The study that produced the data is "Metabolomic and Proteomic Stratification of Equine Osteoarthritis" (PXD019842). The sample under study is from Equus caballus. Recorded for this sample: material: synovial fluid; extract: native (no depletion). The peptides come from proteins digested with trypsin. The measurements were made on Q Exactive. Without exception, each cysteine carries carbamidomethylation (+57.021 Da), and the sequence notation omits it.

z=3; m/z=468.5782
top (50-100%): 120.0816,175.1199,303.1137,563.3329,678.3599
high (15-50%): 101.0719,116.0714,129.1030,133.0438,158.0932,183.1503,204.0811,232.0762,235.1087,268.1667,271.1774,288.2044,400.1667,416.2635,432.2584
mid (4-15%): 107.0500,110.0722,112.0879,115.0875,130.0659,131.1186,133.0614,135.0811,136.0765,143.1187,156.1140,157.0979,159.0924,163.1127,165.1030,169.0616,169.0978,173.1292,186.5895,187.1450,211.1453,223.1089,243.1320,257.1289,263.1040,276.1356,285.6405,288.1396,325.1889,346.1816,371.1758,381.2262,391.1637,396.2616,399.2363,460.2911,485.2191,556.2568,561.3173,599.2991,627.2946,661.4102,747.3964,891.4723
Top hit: CAAPLGGVDFQLR (confident, 99%)
Matched intensity: 72%
Backbone bonds with an ion: 10 of 12
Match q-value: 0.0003
Protein's organism: Equus caballus
Neutral mass: 1402.713 Da
Residues whose order the peaks leave open: C1-A2
Annotation: y1 +R 175.12; y2 +L 288.20; y3 +Q 416.26; y4 +F 563.33; y5 +D 678.36; y8 +GGV 891.47; b2 +CA 232.08; b3 +A 303.11; b4 +P 400.17; b7 +LGG 627.29; y1-NH3 158.09; y2-NH3 271.18; y3-NH3 399.24; a1 133.04; a2 204.08; a7 599.30; internal-GV-CO 129.10; internal-GV 157.10; internal-AP 169.10; internal-PL-CO 183.15; internal-PL 211.15; internal-DF-CO 235.11; internal-DF 263.10; internal-PLG 268.17; internal-FQ 276.14; internal-PLGG 325.19; internal-DFQ 391.16; immonium Q 101.07; immonium R-NH3 112.09; immonium F 120.08